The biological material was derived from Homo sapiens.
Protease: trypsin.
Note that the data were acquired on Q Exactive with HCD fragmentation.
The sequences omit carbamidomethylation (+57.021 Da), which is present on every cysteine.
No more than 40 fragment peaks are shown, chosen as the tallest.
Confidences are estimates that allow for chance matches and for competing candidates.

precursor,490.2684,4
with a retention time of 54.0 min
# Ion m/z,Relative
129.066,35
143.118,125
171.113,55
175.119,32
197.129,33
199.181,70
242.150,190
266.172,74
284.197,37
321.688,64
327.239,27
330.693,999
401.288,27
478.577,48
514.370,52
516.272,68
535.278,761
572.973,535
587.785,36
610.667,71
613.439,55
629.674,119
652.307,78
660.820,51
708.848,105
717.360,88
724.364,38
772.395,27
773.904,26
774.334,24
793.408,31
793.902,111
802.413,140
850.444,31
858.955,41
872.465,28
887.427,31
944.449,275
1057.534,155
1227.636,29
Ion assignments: y1 at 175.119, y4++ at 266.172, y5++ at 330.693, y10++ at 660.820, y11++ at 717.360, y11+++ at 478.577, y12++ at 773.904, y12+++ at 516.272, y13++ at 802.413, y13+++ at 535.278, y14++ at 858.955, y14+++ at 572.973, y15+++ at 610.667, y16+++ at 629.674, b2 at 129.066, b3 at 242.150, y5-H2O++ at 321.688, y9-NH3++ at 587.785, y10-NH3++ at 652.307, y11-NH3++ at 708.848, y13-H2O++ at 793.408, y13-NH3++ at 793.902, y14-NH3++ at 850.444, internal GL-CO at 143.118, internal GL at 171.113, internal GLL at 284.197
Sequence: AGLLGLLEEMRDERLSR
How sure: secure, 99%
Lower-ranked matches: none
Formula: C82H144N26O27S | Monoisotopic mass: 1957.0415 Da | Error: +1.5 ppm | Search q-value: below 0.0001